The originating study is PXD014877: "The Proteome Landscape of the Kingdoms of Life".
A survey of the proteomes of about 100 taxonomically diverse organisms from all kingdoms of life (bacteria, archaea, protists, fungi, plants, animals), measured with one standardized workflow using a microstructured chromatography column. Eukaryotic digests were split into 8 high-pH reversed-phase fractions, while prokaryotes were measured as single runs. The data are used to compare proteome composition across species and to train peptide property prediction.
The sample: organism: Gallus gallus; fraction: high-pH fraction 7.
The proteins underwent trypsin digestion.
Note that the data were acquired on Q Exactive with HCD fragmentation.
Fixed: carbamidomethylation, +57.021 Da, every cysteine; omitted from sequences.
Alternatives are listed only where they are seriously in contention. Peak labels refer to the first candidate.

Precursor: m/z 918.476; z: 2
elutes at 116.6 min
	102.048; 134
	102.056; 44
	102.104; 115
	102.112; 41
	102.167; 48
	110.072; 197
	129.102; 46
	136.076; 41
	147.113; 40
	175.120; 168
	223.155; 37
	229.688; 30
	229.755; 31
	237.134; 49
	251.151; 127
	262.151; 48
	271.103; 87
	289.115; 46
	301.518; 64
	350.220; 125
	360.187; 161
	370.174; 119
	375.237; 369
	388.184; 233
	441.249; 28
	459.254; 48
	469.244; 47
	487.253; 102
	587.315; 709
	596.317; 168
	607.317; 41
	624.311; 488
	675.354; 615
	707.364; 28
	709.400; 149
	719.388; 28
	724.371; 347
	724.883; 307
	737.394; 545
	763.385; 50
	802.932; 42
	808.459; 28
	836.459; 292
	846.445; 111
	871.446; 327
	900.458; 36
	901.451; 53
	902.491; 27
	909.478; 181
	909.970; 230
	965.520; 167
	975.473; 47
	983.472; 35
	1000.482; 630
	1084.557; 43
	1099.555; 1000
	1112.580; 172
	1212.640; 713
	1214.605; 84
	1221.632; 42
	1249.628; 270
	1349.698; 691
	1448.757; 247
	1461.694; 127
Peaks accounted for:
102.056 Imm-E
110.072 Imm-H
175.120 y1
223.155 internal HL-CO
237.134 internal VH
251.151 internal HL
262.151 y2
271.103 b4-H2O
289.115 b4
350.220 internal VHL
360.187 a5
370.174 b5-H2O
375.237 y3
388.184 b5
459.254 a6
469.244 b6-H2O
487.253 b6
587.315 y5
596.317 a7
624.311 b7
675.354 y11 2+
709.400 a8
719.388 b8-H2O
724.371 y6
724.883 y12 2+
737.394 b8
802.932 y14 2+
836.459 b9
846.445 y15 2+
871.446 y7
909.478 prec-H2O 2+
909.970 prec-NH3 2+
965.520 b10
983.472 y8-NH3
1000.482 y8
1099.555 y9
1112.580 b11
1212.640 y10
1221.632 a12
1249.628 b12
1349.698 y11
1448.757 y12
1461.694 b14
Top candidate: GSSGVVHLVEFHPDISR [very strong]
Modifications: none; Chemical formula: C81H126N24O25; Monoisotopic mass: 1834.9326 Da; Cleavages seen: 14 of 16; Measured neutral mass: 1834.937 Da; Residues the ladder does not order: G1-S2, P13-D14